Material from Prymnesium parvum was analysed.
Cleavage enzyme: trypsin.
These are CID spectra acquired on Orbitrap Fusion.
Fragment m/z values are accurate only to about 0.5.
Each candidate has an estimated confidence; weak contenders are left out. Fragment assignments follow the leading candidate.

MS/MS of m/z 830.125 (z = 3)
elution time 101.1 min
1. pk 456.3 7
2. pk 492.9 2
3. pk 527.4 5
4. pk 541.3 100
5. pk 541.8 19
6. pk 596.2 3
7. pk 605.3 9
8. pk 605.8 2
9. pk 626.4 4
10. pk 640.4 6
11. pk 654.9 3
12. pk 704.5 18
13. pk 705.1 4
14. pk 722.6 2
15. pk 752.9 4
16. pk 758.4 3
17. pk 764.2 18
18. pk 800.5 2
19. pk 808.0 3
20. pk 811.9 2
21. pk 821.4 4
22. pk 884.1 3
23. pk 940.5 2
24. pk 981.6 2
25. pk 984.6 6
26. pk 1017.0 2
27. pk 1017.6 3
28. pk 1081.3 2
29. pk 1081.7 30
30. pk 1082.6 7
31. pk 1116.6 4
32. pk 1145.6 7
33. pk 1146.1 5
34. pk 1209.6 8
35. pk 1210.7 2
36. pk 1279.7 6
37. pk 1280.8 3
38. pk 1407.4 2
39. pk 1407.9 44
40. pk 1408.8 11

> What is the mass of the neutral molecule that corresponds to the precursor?
The m/z less the proton mass (1.00728), all multiplied by 3, is 2487.353 Da.

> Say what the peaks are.
y4 = 456.3, y5 +A = 527.4, y7 +C(+57.02)L = 800.5, y9 +PS = 984.6, y10 +P = 1081.7, y10^2 = 541.3, y11 +Q = 1209.6, y11^2 = 605.3, y16^2 = 884.1, y21^2 = 1145.6, y21^3 = 764.2, b10 = 1017.6, b11 +V = 1116.6, b12 +Y = 1279.7, b13 +Q = 1407.9, b14^2 +P = 752.9, b18^2 = 981.6, b13^2 or b7-H2O = 704.5, y10+i = 1082.6, y11+i = 1210.7, b12+i = 1280.8, b13+i = 1408.8

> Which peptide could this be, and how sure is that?
VVPISIIGTHVYQPPSC(+57.02)LAPIAR
Estimated probability: 99%

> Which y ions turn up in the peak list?
y4, y5, y7, y9, y10, y11, y16 and y21.

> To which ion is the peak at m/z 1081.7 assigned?
m/z 1081.7 is assigned as y10, that is, the last 10 residues (PPSCLAPIAR), charge 1+.

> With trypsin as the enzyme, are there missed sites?
The peptide contains none.